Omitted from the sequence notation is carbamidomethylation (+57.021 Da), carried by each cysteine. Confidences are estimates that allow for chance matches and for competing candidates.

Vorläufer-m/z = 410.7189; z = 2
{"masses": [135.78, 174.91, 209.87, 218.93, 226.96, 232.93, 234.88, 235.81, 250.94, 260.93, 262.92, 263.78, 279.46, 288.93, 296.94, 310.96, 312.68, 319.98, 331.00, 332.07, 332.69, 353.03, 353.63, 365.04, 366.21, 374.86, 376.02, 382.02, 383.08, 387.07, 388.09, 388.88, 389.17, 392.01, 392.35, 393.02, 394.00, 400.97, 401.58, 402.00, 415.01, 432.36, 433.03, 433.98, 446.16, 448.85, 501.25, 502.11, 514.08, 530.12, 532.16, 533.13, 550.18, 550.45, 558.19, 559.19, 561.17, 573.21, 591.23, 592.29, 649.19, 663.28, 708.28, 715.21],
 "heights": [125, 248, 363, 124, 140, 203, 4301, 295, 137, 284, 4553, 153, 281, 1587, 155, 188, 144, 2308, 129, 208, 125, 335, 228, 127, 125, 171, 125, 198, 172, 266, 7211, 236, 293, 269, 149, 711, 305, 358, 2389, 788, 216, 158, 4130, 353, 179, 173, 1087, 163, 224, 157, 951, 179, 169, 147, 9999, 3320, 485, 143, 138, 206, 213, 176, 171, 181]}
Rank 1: DFGLVNR - 0.99
Modified residues: none
Monoisotopic mass: 819.4239 Da
Error: -0.8 ppm
Share of listed intensity explained: 80%
Bonds covered: 5 of 6
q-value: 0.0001
Observed mass: 819.423 Da
Order not shown by the fragments: D1-F2
Labelled peaks: [(558.19, "y5"), (388.09, "y3"), (262.92, "b2"), (234.88, "a2"), (433.03, "b4"), (559.19, "y5 isotope"), (401.58, "precursor-H2O++"), (319.98, "b3"), (288.93, "y2"), (501.25, "y4"), (532.16, "b5"), (433.98, "b4 isotope"), (174.91, "y1"), (514.08, "b5-H2O"), (415.01, "b4-H2O"), (533.13, "b5 isotope"), (502.11, "y4 isotope")]

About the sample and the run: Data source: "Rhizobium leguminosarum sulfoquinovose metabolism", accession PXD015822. Taxon: Rhizobium cf. leguminosarum. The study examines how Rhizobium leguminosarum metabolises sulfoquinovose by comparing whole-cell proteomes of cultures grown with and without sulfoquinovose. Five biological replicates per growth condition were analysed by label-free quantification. Sample conditions: material: whole cell lysate; treatment: sulfoquinovose. Digest: trypsin. Mass spectrometer: LTQ Orbitrap Elite. Fragmentation method: CID. Fragment m/z values are accurate only to about 0.5.